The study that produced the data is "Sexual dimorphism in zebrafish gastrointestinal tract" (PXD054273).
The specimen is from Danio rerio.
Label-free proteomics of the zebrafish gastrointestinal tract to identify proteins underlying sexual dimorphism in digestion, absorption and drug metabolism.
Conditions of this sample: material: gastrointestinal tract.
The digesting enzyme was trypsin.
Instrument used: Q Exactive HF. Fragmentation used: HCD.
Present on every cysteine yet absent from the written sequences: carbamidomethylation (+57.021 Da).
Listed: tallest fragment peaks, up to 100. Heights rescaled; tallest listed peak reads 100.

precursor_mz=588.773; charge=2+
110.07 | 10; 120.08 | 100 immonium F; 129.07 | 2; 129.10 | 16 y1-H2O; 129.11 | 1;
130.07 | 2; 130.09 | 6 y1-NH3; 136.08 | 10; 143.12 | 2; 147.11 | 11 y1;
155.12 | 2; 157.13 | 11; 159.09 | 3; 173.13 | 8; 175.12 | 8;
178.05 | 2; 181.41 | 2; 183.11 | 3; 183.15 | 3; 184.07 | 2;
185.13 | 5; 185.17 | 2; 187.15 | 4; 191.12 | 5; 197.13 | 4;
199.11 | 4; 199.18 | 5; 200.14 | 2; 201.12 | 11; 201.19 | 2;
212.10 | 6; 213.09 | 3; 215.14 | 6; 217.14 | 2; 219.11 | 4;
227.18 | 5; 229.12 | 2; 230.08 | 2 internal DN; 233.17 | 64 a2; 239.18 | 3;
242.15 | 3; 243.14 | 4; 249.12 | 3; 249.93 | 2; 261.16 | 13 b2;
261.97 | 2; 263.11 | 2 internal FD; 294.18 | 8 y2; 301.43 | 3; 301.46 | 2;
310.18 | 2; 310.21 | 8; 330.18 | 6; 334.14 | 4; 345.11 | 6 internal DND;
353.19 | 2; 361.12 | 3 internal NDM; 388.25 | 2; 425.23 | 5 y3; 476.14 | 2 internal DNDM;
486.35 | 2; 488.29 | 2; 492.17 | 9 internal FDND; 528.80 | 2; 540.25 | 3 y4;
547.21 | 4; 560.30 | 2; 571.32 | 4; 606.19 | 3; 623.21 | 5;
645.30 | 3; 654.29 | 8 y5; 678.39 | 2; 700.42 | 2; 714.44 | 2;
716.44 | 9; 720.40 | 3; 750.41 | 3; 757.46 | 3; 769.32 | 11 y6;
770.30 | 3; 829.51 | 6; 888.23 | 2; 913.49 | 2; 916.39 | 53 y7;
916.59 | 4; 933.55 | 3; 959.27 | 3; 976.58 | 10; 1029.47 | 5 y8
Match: FIFDNDMFK - very high
Chemical formula: C56H77N11O15S | Share of listed intensity explained: 55% | Cleavages seen: 8 of 8 | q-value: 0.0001 | Protein: Poly [ADP-ribose] polymerase (parp3, Q7ZVB0) | Residues: 196-204 | Taxon: Danio rerio